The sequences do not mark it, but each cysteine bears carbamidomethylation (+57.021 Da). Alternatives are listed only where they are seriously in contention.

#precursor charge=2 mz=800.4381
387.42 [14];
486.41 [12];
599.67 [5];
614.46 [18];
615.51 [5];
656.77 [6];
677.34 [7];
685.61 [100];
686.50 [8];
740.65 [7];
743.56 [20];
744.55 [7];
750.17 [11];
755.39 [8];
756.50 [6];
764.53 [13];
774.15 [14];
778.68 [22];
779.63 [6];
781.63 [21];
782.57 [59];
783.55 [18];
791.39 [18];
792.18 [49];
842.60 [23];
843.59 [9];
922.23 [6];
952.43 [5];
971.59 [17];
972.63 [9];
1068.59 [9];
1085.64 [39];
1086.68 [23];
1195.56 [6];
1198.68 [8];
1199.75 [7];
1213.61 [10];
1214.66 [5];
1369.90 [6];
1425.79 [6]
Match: TEGNLNEVEKVLVR
Est. probability: 99%
Modifications: none; Elemental formula: C68H118N20O24; From protein: Flagellar filament 41 kDa core protein (fla, P11089); Position in protein: 76-89; Cleavage: one end was not made by the enzyme; Stretches of unproven order: L12-V13
Interpreted peaks: 685.61 [y12++] | 1085.64 [y9] | 842.60 [y7] | 1086.68 [y9 isotope] | 743.56 [y6] | 791.39 [precursor-H2O++] | 614.46 [y5] | 971.59 [y8] | 387.42 [y3] | 486.41 [y4] | 750.17 [y13++] | 1213.61 [b11] | 843.59 [y7 isotope] | 1068.59 [y9-NH3] | 972.63 [y8 isotope] | 1198.68 [y10] | 744.55 [y6 isotope] | 1199.75 [y10 isotope] | 1195.56 [b11-H2O] | 1369.90 [y12] | 656.77 [y11++] | 1425.79 [b13] | 1214.66 [b11 isotope] | 615.51 [y5 isotope]

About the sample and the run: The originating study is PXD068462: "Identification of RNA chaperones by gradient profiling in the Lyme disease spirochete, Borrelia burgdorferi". Sample origin: Borreliella burgdorferi. For digestion, trypsin was used. The fragmentation method was CID, and the measurements were made on LTQ Orbitrap Velos. Fragment m/z values are accurate only to about 0.5.